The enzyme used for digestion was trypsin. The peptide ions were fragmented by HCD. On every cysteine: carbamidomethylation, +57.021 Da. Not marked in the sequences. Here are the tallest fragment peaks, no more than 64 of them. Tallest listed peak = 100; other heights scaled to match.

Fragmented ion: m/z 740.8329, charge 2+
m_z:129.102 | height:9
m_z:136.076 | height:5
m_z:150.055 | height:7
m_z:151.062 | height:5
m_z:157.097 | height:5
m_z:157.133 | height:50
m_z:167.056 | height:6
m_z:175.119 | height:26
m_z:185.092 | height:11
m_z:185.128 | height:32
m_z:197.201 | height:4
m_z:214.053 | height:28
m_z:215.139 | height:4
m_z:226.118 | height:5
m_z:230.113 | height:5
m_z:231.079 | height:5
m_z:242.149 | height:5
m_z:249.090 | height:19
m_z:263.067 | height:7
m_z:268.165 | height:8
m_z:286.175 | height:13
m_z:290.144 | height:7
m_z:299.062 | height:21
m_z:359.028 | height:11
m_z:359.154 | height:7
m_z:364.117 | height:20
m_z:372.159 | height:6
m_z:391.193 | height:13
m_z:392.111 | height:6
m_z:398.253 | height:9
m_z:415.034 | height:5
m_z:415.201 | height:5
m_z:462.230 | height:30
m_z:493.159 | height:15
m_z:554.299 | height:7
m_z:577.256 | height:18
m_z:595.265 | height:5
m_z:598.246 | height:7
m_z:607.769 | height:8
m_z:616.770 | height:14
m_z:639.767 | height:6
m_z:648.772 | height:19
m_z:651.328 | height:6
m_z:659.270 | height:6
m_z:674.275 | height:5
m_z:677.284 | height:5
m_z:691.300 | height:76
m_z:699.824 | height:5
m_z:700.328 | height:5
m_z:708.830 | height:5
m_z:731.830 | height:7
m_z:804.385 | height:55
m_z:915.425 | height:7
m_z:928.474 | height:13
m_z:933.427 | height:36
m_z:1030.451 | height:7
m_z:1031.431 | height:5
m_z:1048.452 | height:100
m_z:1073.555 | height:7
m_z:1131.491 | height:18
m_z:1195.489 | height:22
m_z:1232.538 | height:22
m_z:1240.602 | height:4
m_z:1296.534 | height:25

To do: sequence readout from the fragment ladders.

The 2+ precursor ion, m/z 740.8329, has neutral mass 1479.651 Da.

Start at 19.018 (water plus a proton) and follow the y series from the C-terminus:
y1 175.119: +156.101 = R
y2 290.144: +115.025 = D
y3 391.193: +101.049 = T
y4 462.230: +71.037 = A
y5 577.256: +115.026 = D
y6 691.300: +114.044 = N
y7 804.385: +113.085 = L/I
y8 933.427: +129.042 = E
y9 1048.452: +115.025 = D
y10 1195.489: +147.037 = M(+15.99)
y11 1296.534: +101.045 = T
Interval from the last y ion to the full peptide (MH+): 184.12 = a gap (could be A + L/I, in either order)

Stepping through the b ions from the N-terminus, beginning from a proton (1.007):
b2 185.128: +184.121 = a gap (could be A + L/I, in either order)
b3 286.175: +101.047 = T
b(n) 677.284: +391.109 = unidentified residues

Result: {184.121}TM(+15.99)DELNDATDR, incomplete where a mass is shown. L stands for leucine or isoleucine, which have the same mass.

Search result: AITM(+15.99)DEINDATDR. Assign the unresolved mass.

184.121 Da is AI, whose residues add up to 184.121.
Peptide mass: 1479.651 Da (calculated).

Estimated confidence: near certain
What each peak is: 175.119: y1, 290.144: y2, 391.193: y3, 462.230: y4, 577.256: y5, 691.300: y6, 804.385: y7, 933.427: y8, 1048.452: y9, 1195.489: y10, 598.246: y10 2+, 1296.534: y11, 648.772: y11 2+, 185.128: b2, 286.175: b3, 677.284: b6, 674.275: y6-NH3, 1030.451: y9-H2O, 1031.431: y9-NH3, 1131.491: y10-CH4SO, 1232.538: y11-CH4SO, 616.770: y11-CH4SO 2+, 639.767: y11-H2O 2+, 268.165: b3-H2O, 415.201: b4-H2O, 659.270: b6-H2O, 157.133: a2, 708.830: precursor-CH4SO 2+, 731.830: precursor-H2O 2+, 215.139: IT internal, 231.079: TM(+15.99)-H2O internal, 249.090: TM(+15.99) internal, 263.067: M(+15.99)D internal, 364.117: TM(+15.99)D internal, 392.111: M(+15.99)DE internal, 493.159: TM(+15.99)DE internal